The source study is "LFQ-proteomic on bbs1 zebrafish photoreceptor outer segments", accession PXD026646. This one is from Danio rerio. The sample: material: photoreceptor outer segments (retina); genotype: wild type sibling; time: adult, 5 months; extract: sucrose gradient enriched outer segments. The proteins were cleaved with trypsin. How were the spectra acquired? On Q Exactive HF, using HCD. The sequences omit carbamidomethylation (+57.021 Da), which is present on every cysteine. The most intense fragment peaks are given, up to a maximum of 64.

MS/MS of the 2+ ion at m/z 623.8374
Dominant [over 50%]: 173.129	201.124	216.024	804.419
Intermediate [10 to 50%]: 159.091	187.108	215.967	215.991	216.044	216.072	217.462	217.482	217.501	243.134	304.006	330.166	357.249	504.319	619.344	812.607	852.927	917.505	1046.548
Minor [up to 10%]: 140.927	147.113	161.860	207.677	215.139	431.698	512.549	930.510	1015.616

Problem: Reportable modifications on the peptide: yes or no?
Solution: The answer is no.

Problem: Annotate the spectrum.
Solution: 147.113 is y1, 357.249 is y3, 504.319 is y4, 619.344 is y5, 804.419 is y7, 917.505 is y8, 1046.548 is y9, 201.124 is b2, 330.166 is b3, 173.129 is a2, 215.139 is int LE-CO, 243.134 is int LE

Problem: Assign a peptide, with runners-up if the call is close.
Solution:
#1 SLEIGQDFPLK - high